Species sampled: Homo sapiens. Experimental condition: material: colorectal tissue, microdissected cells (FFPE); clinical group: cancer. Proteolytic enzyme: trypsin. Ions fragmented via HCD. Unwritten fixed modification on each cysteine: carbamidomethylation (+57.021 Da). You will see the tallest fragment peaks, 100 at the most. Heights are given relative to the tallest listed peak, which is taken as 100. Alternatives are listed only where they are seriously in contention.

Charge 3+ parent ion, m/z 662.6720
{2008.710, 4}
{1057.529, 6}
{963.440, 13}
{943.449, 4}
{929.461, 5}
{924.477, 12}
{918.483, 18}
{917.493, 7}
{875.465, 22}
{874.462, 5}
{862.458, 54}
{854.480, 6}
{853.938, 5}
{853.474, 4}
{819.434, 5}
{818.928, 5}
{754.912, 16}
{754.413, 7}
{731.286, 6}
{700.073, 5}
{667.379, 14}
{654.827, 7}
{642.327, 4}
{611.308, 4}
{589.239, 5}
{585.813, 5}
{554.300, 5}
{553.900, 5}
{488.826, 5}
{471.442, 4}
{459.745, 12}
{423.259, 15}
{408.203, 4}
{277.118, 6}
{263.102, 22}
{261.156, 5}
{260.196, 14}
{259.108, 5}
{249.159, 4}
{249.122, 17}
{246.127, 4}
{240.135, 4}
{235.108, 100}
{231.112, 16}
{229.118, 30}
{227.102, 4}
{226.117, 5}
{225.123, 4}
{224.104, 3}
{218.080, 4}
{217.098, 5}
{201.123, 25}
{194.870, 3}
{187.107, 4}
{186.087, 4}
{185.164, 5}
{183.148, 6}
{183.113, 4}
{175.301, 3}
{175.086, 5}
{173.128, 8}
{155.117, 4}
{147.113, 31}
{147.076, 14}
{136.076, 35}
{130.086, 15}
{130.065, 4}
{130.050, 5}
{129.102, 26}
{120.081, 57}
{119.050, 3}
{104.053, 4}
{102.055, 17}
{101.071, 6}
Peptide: DFSELRSAGVEQLMYIK
Confidence in the match: 99%
PTMs: none
Share of listed intensity explained: 62%
Protein match: Protein FAM50A (FAM50A, Q14320)
Residues the ladder does not order: D1-F2, L5-G9, E11-Q12
Annotation: 101.071 Q immonium; 102.055 E immonium; 104.053 M immonium; 120.081 F immonium; 129.102 y1-H2O; 130.086 y1-NH3; 136.076 Y immonium; 147.113 y1; 201.123 internal-VE-CO; 229.118 internal-VE; 235.108 a2; 260.196 y2; 263.102 b2; 423.259 y3; 554.300 y4; 611.308 y11-NH3^2; 667.379 y5; 754.413 y13^2; 818.928 y14^2; 819.434 y14^2 isotope; 853.938 y15-NH3^2; 862.458 y15^2; 924.477 y7; 963.440 b9